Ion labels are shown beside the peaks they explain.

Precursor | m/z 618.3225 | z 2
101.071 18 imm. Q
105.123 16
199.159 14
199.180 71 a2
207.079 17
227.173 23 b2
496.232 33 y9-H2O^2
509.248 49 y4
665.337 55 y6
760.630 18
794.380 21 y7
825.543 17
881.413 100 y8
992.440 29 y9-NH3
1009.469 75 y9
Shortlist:
1. LIQSEGVGYNR [very strong, 99%]
Mods: none; Formula: C53H86N16O18; Error: -0.1 ppm; Intensity explained: 85%; Protein: GyaR protein (CPZ25_000475, A0A4P9C3D0); Position in protein: 69-79; Observed mass: 1234.630 Da; Residues the ladder does not order: G6-V7, G8-R11

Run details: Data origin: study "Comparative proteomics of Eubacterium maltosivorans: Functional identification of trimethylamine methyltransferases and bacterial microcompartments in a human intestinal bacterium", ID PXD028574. The biological material was derived from Eubacterium maltosivorans. Experimental condition: material: cells; medium: basal medium with 2.5 g/L peptone and 2.5 g/L yeast extract; treatment: carnitine; dose: 20 mM; time: late exponential phase. The proteins had been digested by trypsin. Spectra from Orbitrap Exploris 480, fragmentation method HCD.